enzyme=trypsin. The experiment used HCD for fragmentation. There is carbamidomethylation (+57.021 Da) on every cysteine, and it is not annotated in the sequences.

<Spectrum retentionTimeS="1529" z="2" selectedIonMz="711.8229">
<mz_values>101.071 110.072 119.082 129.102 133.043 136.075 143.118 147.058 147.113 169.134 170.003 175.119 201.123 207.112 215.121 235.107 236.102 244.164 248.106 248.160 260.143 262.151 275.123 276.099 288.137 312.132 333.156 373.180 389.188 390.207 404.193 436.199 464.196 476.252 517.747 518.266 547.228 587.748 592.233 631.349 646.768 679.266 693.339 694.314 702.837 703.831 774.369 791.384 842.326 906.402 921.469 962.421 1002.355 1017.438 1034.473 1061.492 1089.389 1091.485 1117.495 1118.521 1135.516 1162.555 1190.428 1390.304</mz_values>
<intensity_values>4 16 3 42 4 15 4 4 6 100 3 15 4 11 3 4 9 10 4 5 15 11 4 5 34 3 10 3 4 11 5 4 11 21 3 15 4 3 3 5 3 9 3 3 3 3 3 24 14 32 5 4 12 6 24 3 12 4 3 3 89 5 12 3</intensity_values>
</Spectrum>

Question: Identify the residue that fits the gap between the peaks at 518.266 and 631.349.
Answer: Delta = 113.083; match: leucine or isoleucine (L/I) (residue mass 113.084).

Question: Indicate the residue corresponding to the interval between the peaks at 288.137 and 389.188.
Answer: The difference is 101.051, which corresponds to threonine (T), residue mass 101.048.

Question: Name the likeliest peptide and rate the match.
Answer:
#1 (+43.01)-LMTQDCLQQSR, high

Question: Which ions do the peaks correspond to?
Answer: 101.071 -> imm. Q | 129.102 -> a1 | 133.043 -> imm. C(cam) | 175.119 -> y1 | 260.143 -> a2 | 262.151 -> y2 | 288.137 -> b2 | 373.180 -> y3-NH3 | 389.188 -> b3 | 390.207 -> y3 | 517.747 -> y8(2+) | 518.266 -> y4 | 631.349 -> y5 | 774.369 -> y6-NH3 | 791.384 -> y6 | 906.402 -> y7 | 1017.438 -> y8-NH3 | 1034.473 -> y8 | 1117.495 -> y9-H2O | 1135.516 -> y9